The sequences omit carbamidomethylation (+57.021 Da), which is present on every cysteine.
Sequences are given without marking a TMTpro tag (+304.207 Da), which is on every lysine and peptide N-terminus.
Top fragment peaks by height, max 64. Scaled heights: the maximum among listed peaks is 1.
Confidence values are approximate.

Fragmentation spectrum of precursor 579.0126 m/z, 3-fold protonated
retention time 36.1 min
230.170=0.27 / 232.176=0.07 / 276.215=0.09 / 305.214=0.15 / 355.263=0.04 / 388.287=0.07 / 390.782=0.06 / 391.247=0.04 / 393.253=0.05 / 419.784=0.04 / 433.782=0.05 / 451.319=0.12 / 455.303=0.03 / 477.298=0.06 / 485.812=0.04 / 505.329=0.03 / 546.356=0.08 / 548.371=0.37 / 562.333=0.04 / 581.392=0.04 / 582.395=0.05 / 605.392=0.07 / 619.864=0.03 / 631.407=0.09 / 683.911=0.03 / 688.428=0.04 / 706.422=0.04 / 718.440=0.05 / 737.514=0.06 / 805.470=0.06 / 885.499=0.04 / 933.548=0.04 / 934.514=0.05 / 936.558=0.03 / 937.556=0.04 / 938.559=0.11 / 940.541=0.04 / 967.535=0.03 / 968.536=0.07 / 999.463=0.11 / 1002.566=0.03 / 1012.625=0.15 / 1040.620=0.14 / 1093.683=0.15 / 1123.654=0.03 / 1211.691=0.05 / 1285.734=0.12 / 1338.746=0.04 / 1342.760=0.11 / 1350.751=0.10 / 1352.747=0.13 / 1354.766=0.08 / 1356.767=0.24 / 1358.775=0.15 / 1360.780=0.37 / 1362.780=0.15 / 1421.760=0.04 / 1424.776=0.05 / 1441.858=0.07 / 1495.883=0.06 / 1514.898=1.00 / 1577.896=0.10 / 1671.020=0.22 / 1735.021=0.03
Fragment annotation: 451.319 (y1+ +K), 548.371 (y2+ +P), 737.514 (b1+ +K), 433.782 (b2++ +E), 477.298 (b3++ +S), 1040.620 (b4+ +S), 631.407 (y3-CH4SO+), 718.440 (y4-CH4SO+), 805.470 (y5-CH4SO+), 934.514 (y6-CH4SO+), 936.558 (b3-NH3+), 1123.654 (b5-CH4SO+), 1012.625 (a4+), 1735.021 (precursor+), 305.214 (tag ion)
Hits:
1) KESSM[Oxidation]PK (confidence 0.90)
Formula: C57[13C]21H134N12[15N]6O22S
Calculated mass: 1734.0167 Da
Intensity explained: 23%
Backbone bonds with an ion: 6 of 6
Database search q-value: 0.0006
From protein: Apoptotic chromatin condensation inducer in the nucleus (Acin1, Q9JIX8)
Protein's organism: Mus musculus
Observed mass: 1734.016 Da

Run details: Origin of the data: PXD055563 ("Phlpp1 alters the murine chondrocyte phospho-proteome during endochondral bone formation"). The origin of the sample is Mus musculus. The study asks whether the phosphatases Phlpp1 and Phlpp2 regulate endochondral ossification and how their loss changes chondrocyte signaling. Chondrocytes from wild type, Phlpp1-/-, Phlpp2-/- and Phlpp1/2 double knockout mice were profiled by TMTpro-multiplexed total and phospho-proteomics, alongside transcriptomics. Proteolysis: trypsin. Mass spectrometer: Orbitrap Fusion Lumos.